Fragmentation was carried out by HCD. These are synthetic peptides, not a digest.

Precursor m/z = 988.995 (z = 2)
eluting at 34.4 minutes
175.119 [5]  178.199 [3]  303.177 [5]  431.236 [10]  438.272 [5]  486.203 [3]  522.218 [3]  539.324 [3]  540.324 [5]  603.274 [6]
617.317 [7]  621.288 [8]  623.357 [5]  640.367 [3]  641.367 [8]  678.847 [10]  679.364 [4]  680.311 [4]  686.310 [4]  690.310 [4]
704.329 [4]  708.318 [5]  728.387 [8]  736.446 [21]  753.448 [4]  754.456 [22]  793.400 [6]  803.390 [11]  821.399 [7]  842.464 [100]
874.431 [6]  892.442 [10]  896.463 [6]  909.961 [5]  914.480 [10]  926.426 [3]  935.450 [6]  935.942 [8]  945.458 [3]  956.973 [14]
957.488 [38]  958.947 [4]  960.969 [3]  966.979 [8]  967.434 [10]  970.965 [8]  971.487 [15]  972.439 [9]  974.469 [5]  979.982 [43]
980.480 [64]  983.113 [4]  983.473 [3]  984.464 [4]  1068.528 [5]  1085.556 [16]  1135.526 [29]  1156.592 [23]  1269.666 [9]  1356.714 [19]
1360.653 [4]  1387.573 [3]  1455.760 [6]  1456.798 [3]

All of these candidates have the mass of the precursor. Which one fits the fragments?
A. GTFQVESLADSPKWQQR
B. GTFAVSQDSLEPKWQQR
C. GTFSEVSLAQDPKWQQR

C

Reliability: almost certain
Fragment assignments: y1 = 175.12, y2 = 303.18, y3 = 431.24, b5 = 522.22, b6-18 = 603.27, y4 = 617.32, b6 = 621.29, y11(2+) = 678.85, b7-18 = 690.31, b7 = 708.32, y12(2+) = 728.39, b8-18 = 803.39, b8 = 821.40, y6 = 842.46, b9-18 = 874.43, b9 = 892.44, y15(2+) = 909.96, y7 = 957.49, parent-18(2+) = 979.98, parent-17(2+) = 980.48, y8-17 = 1068.53, y8 = 1085.56, b11 = 1135.53, y9 = 1156.59, y10 = 1269.67, y11 = 1356.71, y12 = 1455.76